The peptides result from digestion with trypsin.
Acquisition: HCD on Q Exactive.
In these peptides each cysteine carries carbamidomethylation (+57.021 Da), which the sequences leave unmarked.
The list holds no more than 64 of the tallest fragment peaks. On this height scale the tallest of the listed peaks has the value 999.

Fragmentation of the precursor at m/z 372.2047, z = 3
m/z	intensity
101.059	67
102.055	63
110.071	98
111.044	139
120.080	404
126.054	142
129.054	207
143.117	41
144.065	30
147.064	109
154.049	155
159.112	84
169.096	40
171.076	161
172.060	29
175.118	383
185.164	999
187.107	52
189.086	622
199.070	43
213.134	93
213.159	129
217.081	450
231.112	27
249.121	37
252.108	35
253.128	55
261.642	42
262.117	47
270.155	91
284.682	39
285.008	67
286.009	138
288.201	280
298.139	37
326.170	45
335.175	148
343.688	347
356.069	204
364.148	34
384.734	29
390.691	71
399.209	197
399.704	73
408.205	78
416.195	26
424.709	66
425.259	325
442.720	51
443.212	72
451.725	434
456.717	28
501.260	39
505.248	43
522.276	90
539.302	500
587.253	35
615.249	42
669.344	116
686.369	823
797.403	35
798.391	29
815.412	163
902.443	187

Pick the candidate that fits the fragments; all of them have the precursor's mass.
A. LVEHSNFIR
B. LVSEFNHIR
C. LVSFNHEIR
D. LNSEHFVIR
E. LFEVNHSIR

B
Ion matches (b and y): 6 for A, 13 for B, 8 for C, 3 for D and 3 for E.

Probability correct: 0.99
What each peak is: 175.118 = y1; 288.201 = y2; 425.259 = y3; 213.134 = y3^2; 539.302 = y4; 270.155 = y4^2; 686.369 = y5; 343.688 = y5^2; 815.412 = y6; 902.443 = y7; 451.725 = y7^2; 501.260 = y8^2; 213.159 = b2; 522.276 = y4-NH3; 261.642 = y4-NH3^2; 669.344 = y5-NH3; 335.175 = y5-NH3^2; 797.403 = y6-H2O; 798.391 = y6-NH3; 442.720 = y7-H2O^2; 443.212 = y7-NH3^2; 185.164 = a2; 159.112 = int(VS-CO); 169.096 = int(VS-H2O); 187.107 = int(VS); 189.086 = int(SE-CO); 199.070 = int(SE-H2O); 217.081 = int(SE); 252.108 = int(NH); 262.117 = int(FN); 364.148 = int(SEF); 102.055 = immonium E; 110.071 = immonium H; 120.080 = immonium F